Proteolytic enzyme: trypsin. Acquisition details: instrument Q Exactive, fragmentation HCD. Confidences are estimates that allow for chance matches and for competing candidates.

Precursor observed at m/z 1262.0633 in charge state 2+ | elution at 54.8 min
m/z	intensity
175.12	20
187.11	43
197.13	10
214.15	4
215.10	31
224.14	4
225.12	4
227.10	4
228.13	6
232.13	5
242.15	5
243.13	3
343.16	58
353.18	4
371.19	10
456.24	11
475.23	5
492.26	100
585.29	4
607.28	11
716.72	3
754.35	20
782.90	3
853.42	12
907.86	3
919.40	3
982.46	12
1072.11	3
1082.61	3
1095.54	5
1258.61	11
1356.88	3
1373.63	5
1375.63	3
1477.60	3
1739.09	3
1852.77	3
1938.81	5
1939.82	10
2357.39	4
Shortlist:
- DVQLESGC(+57.02)NFDYIEVFDGPYR (prob. 0.99)
Modifications: carbamidomethylation on C8
Calculated monoisotopic mass: 2522.1060 Da
Error: +2.4 ppm
Explained intensity: 84%
Backbone bonds with an ion: 13 of 20
Stretches of unproven order: D1-V2, S6-F10, G18-Y20
Annotation:
175.12: y1
492.26: y4
607.28: y5
754.35: y6
853.42: y7
982.46: y8
1095.54: y9
1258.61: y10
1373.63: y11
215.10: b2
343.16: b3
456.24: b4
585.29: b5
475.23: y4-NH3
187.11: a2
214.15: internal QL-CO
225.12: internal LE-H2O
228.13: internal VQ
242.15: internal QL
243.13: internal LE
353.18: internal QLE-H2O
371.19: internal QLE